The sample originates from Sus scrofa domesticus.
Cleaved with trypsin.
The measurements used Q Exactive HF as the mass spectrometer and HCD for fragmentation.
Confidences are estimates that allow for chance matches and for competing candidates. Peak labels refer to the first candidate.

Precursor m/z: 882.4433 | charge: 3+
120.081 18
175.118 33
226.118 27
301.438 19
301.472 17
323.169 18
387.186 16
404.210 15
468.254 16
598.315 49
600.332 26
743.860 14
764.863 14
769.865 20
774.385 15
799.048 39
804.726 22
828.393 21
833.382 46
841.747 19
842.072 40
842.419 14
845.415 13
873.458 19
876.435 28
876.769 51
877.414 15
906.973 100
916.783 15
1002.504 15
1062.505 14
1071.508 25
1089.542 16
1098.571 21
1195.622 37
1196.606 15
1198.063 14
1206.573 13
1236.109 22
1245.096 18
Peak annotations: 175.118 y1, 226.118 b4-NH3²⁺, 468.254 b4, 833.382 b7, 876.435 p-H2O³⁺, 876.769 p-NH3³⁺, 906.973 y16²⁺, 1089.542 y19²⁺, 1196.606 y21²⁺, 1236.109 b22²⁺, 1245.096 y22²⁺
First choice: RPVDSYDIPKREEESSGLLPSDR (60%)